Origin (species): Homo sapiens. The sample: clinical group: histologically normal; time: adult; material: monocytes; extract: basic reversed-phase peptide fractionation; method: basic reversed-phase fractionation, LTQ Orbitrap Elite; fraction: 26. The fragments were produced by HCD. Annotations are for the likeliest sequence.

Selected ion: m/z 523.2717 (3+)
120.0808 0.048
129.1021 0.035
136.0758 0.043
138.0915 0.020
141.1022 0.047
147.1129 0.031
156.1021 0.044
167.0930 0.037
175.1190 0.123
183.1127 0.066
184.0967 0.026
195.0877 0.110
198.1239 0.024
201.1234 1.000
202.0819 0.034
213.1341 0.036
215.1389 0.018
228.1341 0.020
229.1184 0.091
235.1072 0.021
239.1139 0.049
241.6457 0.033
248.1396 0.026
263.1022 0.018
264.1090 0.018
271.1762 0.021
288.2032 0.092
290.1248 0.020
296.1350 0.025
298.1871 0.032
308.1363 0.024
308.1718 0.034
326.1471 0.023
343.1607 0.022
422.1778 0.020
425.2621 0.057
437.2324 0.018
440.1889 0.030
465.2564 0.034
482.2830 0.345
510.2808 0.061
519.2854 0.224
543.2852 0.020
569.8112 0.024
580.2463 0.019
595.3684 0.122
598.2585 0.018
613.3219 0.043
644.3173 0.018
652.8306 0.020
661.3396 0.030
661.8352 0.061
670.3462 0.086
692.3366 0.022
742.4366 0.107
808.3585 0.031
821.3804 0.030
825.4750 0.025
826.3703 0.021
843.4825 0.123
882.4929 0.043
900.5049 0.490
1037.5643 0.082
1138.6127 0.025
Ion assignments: 175.12 is y1 +R, 288.20 is y2 +I, 425.26 is y3 +H, 213.13 is y3^2, 482.28 is y4 +G, 241.65 is y4^2, 595.37 is y5 +L, 298.19 is y5^2, 742.44 is y6 +F, 843.48 is y7 +T, 900.50 is y8 +G, 1037.56 is y9 +H, 519.29 is y9^2, 1138.61 is y10 +T, 569.81 is y10^2, 613.32 is y11^2 +S, 670.35 is y12^2 +N, 229.12 is b2 +DL, 343.16 is b3 +N, 826.37 is b8, 271.18 is y2-NH3, 465.26 is y4-NH3, 825.48 is y7-H2O, 882.49 is y8-H2O, 510.28 is y9-H2O^2, 661.34 is y12-H2O^2, 661.84 is y12-NH3^2, 808.36 is b8-H2O, 201.12 is a2, 167.09 is int HG-CO, 195.09 is int HG, 202.08 is int NS, 228.13 is int LN, 239.11 is int TH, 296.14 is int THG, 308.14 is int STH-H2O, 308.17 is int LGH, 326.15 is int STH, 440.19 is int NSTH, 120.08 is imm F
Candidate peptides:
- DLNSTHGTFLGHIR 0.99
Modified residues: none; Theoretical neutral mass: 1566.7903 Da; Cleavages seen: 12 of 13; Source protein: Nuclear inhibitor of protein phosphatase 1 (PPP1R8, Q12972); Taxon: Homo sapiens; Residues whose order the peaks leave open: D1-L2